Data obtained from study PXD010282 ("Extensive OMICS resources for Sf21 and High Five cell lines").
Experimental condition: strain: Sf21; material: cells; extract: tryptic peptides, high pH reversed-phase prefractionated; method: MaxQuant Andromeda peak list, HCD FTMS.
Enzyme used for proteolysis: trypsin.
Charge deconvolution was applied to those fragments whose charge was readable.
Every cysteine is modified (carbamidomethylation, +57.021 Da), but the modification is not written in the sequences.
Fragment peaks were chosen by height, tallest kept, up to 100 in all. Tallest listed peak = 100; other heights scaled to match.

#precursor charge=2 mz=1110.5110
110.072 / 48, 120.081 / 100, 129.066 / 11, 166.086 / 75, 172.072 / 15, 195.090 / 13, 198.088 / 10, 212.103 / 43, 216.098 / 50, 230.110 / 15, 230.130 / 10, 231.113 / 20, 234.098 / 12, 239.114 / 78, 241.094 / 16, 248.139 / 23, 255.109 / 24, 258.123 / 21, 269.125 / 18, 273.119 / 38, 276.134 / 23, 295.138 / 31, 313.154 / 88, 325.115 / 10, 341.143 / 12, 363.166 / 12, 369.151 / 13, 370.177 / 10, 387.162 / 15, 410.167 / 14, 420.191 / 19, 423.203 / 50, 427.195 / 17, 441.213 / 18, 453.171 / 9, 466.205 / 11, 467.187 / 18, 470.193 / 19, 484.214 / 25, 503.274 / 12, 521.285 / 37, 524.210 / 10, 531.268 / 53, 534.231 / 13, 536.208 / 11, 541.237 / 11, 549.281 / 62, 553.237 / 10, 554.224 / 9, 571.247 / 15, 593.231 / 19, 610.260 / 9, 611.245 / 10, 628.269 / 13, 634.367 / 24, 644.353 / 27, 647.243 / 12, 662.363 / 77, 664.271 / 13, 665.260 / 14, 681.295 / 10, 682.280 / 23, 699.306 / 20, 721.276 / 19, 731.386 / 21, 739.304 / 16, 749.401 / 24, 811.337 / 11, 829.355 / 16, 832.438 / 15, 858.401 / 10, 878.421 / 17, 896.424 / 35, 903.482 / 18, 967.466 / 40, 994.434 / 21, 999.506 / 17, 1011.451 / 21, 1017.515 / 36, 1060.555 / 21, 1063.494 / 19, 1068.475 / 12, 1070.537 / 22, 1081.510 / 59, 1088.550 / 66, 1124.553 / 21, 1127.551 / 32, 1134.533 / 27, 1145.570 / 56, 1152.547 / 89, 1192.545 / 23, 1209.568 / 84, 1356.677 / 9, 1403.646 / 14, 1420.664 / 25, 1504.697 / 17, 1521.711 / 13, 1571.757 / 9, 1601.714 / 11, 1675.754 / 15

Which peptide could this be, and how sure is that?
HTGPGVLSM[Oxidation]ANAGPNTNGSQFF, 99%

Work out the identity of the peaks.
110.072 = immonium H, 120.081 = immonium F, 129.066 = internal AG, 166.086 = y(1), 172.072 = internal NG, 198.088 = internal NT-H2O, 212.103 = internal PN, 216.098 = internal NT, 239.114 = b(2), 248.139 = internal QF-CO, 255.109 = internal TNG-H2O, 269.125 = internal GPN, 273.119 = internal TNG, 276.134 = internal QF, 313.154 = y(2), 363.166 = internal SQF, 387.162 = internal NTNG, 420.191 = internal GSQF, 423.203 = y(3)-H2O, 427.195 = internal PNTN, 441.213 = y(3), 484.214 = internal PNTNG, 521.285 = a(6), 531.268 = b(6)-H2O, 549.281 = b(6), 571.247 = internal PNTNGS, 634.367 = a(7), 644.353 = b(7)-H2O, 662.363 = b(7), 681.295 = y(6)-H2O, 682.280 = y(6)-NH3, 699.306 = y(6), 731.386 = b(8)-H2O, 749.401 = b(8), 878.421 = b(9)-H2O, 896.424 = b(9), 967.466 = b(10), 994.434 = y(9)-NH3, 1011.451 = y(9), 1017.515 = b(11)-CH4SO, 1063.494 = b(11)-H2O, 1068.475 = y(10), 1081.510 = b(11), 1088.550 = b(12)-CH4SO, 1124.553 = a(12), 1134.533 = b(12)-H2O, 1145.570 = b(13)-CH4SO, 1152.547 = b(12), 1192.545 = b(13)-NH3, 1209.568 = b(13), 1403.646 = b(15)-NH3, 1420.664 = b(15), 1504.697 = b(16)-NH3, 1521.711 = b(16), 1571.757 = b(17)-CH4SO, 1675.754 = b(18)-NH3

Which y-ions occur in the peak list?
y1, y2, y3, y6, y9 and y10.

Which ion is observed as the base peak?
Assignment for m/z 120.081: immonium F, i.e. the immonium ion of phenylalanine.

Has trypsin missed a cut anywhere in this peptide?
None present.